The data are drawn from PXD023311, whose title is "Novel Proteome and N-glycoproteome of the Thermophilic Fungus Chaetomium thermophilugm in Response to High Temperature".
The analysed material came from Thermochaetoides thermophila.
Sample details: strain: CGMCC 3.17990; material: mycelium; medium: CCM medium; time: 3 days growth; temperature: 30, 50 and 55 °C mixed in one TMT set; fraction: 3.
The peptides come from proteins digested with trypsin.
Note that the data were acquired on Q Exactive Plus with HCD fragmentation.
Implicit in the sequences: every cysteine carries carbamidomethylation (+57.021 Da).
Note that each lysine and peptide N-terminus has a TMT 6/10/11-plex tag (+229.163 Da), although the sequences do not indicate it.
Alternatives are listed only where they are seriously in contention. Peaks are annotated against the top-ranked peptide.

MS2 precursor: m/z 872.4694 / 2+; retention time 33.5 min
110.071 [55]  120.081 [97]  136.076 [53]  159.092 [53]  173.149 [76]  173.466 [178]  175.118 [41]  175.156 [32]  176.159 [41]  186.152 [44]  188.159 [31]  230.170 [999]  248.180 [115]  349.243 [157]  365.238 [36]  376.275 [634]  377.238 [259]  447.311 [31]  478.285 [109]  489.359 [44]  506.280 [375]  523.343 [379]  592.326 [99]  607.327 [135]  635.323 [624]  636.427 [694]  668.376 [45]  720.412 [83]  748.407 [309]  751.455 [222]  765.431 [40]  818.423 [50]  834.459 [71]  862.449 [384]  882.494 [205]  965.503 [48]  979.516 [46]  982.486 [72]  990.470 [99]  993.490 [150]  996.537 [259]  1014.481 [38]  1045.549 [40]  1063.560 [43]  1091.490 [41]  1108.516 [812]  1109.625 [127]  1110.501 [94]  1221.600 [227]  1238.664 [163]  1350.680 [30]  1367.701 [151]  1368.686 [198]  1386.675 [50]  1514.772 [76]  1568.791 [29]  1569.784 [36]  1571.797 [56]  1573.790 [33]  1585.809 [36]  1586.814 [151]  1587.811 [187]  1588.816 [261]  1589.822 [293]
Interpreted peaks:
- y1 +K, 376.28
- y2 +F, 523.34
- y3 +L, 636.43
- y4 +D, 751.46
- y5 +M, 882.49
- y6 +N, 996.54
- y7 +L, 1109.63
- y8 +E, 1238.66
- y9 +E, 1367.70
- b1 +F, 377.24
- b2 +E, 506.28
- b3 +E, 635.32
- b4 +L, 748.41
- b5 +N, 862.45
- b6 +M, 993.49
- b7 +D, 1108.52
- b8 +L, 1221.60
- y6-NH3, 979.52
- b7-NH3, 1091.49
- a1, 349.24
- a2, 478.29
- a3, 607.33
- a4, 720.41
- a5, 834.46
- imm F, 120.08
- intact tag, 230.17
Putative peptide: FEELNMDLFK (prob. 0.99)
PTMs: only the fixed ones; Chemical formula: C75[13C]8H128N14[15N]2O22S; Calculated mass: 1742.9319 Da; Precursor mass error: -4.4 ppm; Share of listed intensity explained: 72%; Observed mass: 1742.924 Da; Order not fixed by the main ion series: none